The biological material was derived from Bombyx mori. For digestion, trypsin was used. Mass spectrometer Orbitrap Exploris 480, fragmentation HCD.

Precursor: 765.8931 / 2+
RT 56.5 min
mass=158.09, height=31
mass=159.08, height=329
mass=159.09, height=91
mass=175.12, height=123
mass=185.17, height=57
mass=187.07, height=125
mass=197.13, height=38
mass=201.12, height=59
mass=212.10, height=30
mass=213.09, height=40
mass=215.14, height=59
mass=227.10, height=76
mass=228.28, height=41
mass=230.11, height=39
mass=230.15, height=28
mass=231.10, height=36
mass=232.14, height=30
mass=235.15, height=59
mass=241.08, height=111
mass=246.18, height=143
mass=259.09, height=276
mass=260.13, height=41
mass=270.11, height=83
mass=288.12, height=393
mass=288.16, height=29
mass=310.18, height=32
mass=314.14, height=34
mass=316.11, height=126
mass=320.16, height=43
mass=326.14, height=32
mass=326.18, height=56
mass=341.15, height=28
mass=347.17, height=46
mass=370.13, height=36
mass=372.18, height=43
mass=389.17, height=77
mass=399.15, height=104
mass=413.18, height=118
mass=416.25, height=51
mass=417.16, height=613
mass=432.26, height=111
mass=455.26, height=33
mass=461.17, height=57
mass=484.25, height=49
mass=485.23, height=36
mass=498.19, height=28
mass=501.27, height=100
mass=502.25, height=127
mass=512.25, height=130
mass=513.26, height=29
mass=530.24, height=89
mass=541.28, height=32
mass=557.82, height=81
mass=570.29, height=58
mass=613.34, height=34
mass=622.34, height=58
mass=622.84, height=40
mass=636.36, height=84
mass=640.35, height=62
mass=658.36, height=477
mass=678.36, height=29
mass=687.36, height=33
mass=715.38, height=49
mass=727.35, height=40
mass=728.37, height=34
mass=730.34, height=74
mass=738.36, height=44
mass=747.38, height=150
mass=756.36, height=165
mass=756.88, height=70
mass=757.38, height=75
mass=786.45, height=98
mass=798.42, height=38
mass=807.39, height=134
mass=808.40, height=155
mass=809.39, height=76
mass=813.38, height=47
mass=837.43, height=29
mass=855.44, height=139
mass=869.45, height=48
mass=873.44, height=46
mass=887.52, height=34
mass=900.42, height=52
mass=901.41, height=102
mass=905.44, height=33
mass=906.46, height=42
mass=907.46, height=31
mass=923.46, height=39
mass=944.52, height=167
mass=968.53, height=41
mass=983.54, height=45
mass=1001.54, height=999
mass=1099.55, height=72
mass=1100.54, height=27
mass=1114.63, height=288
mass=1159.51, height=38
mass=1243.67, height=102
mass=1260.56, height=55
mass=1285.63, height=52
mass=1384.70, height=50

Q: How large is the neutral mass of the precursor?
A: Multiplying (m/z − 1.00728) by 2 gives a neutral mass of 1529.772 Da.

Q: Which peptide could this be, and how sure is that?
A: TGEEIGGTKPEWVK (0.99)

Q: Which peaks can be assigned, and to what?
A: [(159.08, "b2"), (159.09, "Imm-W"), (187.07, "GE internal"), (227.10, "PE internal"), (230.15, "TK internal"), (231.10, "EE-CO internal"), (241.08, "EE-H2O internal"), (246.18, "y2"), (259.09, "EE internal"), (260.13, "a3"), (270.11, "b3-H2O"), (288.12, "b3"), (316.11, "GEE internal"), (389.17, "a4"), (399.15, "b4-H2O"), (413.18, "PEW internal"), (417.16, "b4"), (432.26, "y3"), (501.27, "y9 2+"), (502.25, "a5"), (530.24, "b5"), (541.28, "KPEW internal"), (557.82, "y10 2+"), (613.34, "y11-H2O 2+"), (622.34, "y11 2+"), (640.35, "y5-H2O"), (658.36, "y5"), (678.36, "y12-NH3 2+"), (715.38, "y13 2+"), (756.88, "p-H2O 2+"), (757.38, "p-NH3 2+"), (786.45, "y6"), (855.44, "b9-H2O"), (873.44, "b9"), (944.52, "y8"), (983.54, "y9-H2O"), (1001.54, "y9"), (1099.55, "b11"), (1114.63, "y10"), (1243.67, "y11"), (1285.63, "b12"), (1384.70, "b13")]

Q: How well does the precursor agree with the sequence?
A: Error -0.6 ppm vs. calculated m/z 765.8936.

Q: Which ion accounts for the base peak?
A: The peak at m/z 1001.54 belongs to y9, i.e. the last 9 residues (GGTKPEWVK), charge 1+.

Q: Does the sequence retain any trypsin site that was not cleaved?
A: None present.